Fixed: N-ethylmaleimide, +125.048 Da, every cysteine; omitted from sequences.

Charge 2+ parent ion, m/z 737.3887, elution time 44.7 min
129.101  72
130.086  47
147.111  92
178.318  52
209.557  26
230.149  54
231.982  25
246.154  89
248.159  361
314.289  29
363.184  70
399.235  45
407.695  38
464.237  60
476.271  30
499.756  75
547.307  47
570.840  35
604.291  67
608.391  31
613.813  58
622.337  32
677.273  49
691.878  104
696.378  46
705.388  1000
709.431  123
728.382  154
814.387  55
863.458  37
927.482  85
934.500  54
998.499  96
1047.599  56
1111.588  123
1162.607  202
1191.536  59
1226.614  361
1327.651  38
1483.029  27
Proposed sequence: M[Oxidation]GEGRPVAIALDTK
Reliability: very high
PTMs: oxidation on M1
Precursor mass error: -1.9 ppm
Matched intensity: 73%
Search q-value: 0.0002
Observed mass: 1472.763 Da
Cleavage: one end was not made by the enzyme
Peak annotations: prec-CH4SO^2 705.39 | y2 248.16 | b12 1226.61 | prec-H2O^2 728.38 | b11 1111.59 | b10 998.50 | y1 147.11 | b9 927.48 | b10^2 499.76 | y1-H2O 129.10 | y3 363.18 | b9^2 464.24 | b12^2 613.81 | b8 814.39 | y2-H2O 230.15 | b10-CH4SO 934.50 | y1-NH3 130.09 | y5 547.31 | b13 1327.65 | b8^2 407.70 | y11^2 570.84 | y4 476.27

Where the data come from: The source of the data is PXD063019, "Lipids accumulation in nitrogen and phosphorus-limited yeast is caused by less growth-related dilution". Species listed for the study: Yarrowia lipolytica and Rhodotorula toruloides. Sample conditions: strain: IFO0880; material: cells; method: label-free data-dependent acquisition, Orbitrap Fusion Lumos. Proteins were cut into peptides with trypsin. Fragmentation mode: HCD.